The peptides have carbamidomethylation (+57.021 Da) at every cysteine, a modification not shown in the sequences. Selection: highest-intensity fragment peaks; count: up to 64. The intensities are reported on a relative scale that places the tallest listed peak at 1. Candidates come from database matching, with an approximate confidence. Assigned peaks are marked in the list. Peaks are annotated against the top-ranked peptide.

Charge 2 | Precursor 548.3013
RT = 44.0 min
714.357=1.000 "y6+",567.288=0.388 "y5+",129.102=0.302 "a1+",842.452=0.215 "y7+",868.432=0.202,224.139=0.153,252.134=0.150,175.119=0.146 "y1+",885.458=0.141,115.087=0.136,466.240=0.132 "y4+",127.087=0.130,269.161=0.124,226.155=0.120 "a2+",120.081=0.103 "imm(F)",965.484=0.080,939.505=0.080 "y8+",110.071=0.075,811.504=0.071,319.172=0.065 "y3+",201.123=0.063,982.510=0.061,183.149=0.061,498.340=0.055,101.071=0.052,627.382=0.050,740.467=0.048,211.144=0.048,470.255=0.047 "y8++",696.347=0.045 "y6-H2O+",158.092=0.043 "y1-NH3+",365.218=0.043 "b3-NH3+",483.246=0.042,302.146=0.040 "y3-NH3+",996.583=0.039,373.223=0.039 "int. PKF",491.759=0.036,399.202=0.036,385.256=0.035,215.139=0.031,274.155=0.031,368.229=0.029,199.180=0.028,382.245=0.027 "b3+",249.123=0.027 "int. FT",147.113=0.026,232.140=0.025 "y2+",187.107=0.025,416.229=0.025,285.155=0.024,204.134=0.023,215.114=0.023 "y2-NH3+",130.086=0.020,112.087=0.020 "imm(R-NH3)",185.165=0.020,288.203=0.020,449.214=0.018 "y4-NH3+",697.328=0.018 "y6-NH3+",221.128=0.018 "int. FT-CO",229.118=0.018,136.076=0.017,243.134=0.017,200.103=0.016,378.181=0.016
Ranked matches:
#1 (+43.01)-IPKFTFSGR (fairly confident)
#2 IPK(+43.01)FTFSGR (doubtful)
Same sequence; the site is what is uncertain.
Modifications: carbamylation on the N-terminus | Calculated mass: 1094.5873 Da | Precursor error: +0.7 ppm | Explained intensity: 57% | Cleavages seen: 8 of 8 | Source protein: Neuroblast differentiation-associated protein AHNAK (AHNAK, Q09666) | Position in protein: 5663-5671 | Order not shown by the fragments: none

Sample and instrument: This one is from Homo sapiens. The sample: clinical group: histologically normal; time: adult; material: CD4+ T cells; extract: SDS-PAGE gel protein fractionation; method: gel fractionation, LTQ Orbitrap Velos; fraction: 40. The enzyme used for digestion was trypsin. Peptide fragmentation: HCD.